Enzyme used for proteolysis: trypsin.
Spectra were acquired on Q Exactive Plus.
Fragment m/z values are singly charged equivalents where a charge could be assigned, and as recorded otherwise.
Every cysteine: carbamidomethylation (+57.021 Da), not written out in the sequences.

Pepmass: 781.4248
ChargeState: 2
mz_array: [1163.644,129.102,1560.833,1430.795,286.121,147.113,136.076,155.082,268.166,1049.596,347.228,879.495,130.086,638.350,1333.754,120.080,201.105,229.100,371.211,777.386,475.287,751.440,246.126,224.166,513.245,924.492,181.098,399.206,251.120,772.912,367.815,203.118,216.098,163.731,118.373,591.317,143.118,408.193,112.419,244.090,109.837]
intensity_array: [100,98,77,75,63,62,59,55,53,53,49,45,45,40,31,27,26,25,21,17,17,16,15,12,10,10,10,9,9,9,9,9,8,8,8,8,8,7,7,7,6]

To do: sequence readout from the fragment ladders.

The precursor m/z of 781.4248 at charge 2+ translates to a neutral mass of 1560.835 Da.

y ladder, starting at 19.018 for water plus a proton, read from the C-terminus:
y1 147.113: +128.095 = K
y3 347.228: +200.115 = possibly L/I + S, or T + V (order not shown)
y4 475.287: +128.059 = Q
y5 638.350: +163.063 = Y
y6 751.440: +113.090 = L/I
y7 879.495: +128.055 = Q
y9 1049.596: +170.101 = possibly A + V, or G + L/I (order not shown)
y10 1163.644: +114.048 = N
y12 1333.754: +170.110 = possibly A + V, or G + L/I (order not shown)
y13 1430.795: +97.041 = P
Last y -> MH+ (whole peptide): 131.05 = M

b ions in order from the N-terminus, measured from a proton (1.007):
b2 229.100: +228.093 = possibly D + L/I, or E + V, or M + P, or N + N (order not shown)
b3 286.121: +57.021 = G
b4 399.206: +113.085 = L/I
b5 513.245: +114.039 = N
b 924.492: +411.247 = a stretch that the mass alone does not identify

Reading, N- to C-terminus: MPGLN[gap 170.101]QLYQ[gap 200.115]K (unresolved stretches are given as masses). L stands for leucine or isoleucine, which have the same mass.

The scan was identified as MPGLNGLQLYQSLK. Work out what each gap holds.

The gap of 170.101 is GL, calculated 170.106.
The gap of 200.115 is SL, calculated 200.116.
Calculated mass 1560.833 Da; observed 1560.835 Da.

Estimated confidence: high
Fragment ions:
147.11 → y1 +K
347.23 → y3 +SL
475.29 → y4 +Q
638.35 → y5 +Y
751.44 → y6 +L
879.50 → y7 +Q
1049.60 → y9 +GL
1163.64 → y10 +N
1333.75 → y12 +GL
1430.80 → y13 +P
229.10 → b2 +MP
286.12 → b3 +G
399.21 → b4 +L
513.25 → b5 +N
924.49 → b9
129.10 → y1-H2O
130.09 → y1-NH3
201.11 → a2
371.21 → a4
772.91 → precursor-NH3 2+
155.08 → int(PG)
216.10 → int(QS)
268.17 → int(PGL)
136.08 → immonium Y